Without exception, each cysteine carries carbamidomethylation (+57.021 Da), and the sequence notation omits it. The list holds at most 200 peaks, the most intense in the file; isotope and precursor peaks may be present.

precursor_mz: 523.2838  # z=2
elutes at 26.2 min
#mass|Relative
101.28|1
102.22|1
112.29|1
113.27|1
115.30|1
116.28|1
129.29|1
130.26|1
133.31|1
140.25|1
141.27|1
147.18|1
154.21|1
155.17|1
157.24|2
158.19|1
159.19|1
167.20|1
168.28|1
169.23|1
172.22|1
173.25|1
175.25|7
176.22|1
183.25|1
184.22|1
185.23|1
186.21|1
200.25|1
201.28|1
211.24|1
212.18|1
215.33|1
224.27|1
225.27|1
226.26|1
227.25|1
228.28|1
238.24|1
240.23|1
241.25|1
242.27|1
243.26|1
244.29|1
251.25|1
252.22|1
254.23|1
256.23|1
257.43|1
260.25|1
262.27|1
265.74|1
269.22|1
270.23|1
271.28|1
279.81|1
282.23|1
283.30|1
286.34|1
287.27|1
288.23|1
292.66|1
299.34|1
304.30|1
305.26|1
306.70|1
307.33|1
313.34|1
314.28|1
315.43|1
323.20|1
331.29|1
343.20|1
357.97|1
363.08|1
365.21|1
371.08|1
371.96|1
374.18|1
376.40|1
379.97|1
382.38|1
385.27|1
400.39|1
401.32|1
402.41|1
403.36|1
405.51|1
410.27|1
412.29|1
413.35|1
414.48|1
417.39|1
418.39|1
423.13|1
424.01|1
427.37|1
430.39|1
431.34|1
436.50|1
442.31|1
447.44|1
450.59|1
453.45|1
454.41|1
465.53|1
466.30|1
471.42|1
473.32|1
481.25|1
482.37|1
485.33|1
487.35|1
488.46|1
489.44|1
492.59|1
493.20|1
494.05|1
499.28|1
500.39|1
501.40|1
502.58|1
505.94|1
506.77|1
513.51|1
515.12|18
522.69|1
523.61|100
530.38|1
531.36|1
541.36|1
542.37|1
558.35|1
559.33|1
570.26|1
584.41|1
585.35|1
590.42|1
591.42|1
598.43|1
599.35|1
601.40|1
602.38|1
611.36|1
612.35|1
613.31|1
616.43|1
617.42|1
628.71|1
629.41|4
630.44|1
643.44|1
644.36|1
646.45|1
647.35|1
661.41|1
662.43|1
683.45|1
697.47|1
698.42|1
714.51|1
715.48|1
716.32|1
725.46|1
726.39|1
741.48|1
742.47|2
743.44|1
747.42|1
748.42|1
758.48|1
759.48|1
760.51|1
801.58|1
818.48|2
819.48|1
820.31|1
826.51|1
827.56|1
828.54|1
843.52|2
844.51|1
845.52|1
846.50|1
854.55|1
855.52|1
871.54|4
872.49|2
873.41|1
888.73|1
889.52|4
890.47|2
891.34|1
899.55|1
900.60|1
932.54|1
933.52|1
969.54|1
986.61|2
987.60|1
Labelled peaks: 175.25 = y1, 616.43 = y5, 747.42 = y6, 818.48 = y7, 889.52 = y8, 430.39 = b4, 558.35 = b5, 629.41 = b6, 742.47 = b7, 871.54 = b8, 157.24 = y1-18, 287.27 = y2-17, 211.24 = b2-17, 541.36 = b5-17, 612.35 = b6-17, 725.46 = b7-17, 854.55 = b8-17, 601.40 = a6, 714.51 = a7, 843.52 = a8, 431.34 = b4 isotope, 542.37 = b5-17 isotope, 559.33 = b5 isotope, 613.31 = b6-17 isotope, 617.42 = y5 isotope, 630.44 = b6 isotope, 726.39 = b7-17 isotope, 743.44 = b7 isotope, 748.42 = y6 isotope, 819.48 = y7 isotope, 855.52 = b8-17 isotope, 890.47 = y8 isotope
Assignment: RAAMQALER
Certainty: 99%
Runners-up: none
Modifications: none
Calculated monoisotopic mass: 1044.5498 Da
Precursor mass error: +3.1 ppm
Intensity explained: 21%
Bond coverage: 8 of 8
Protein: Acetyl-CoA carboxylase, putative (Tb08.10K10.720, Q57YR7)
Protein's organism: Trypanosoma brucei
Order not fixed by the main ion series: none

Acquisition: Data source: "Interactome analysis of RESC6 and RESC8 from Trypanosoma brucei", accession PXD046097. The sample comes from Trypanosoma brucei. Sample conditions: strain: procyclic form 29-13; material: mitochondrial extract; extract: streptavidin pulldown of biotinylated proteins; genotype: RESC6-TurboID, RESC14 RNAi. The protease used was trypsin. MS instrument: Orbitrap Fusion Lumos | fragmentation: HCD. Fragment m/z values are accurate only to about 0.5.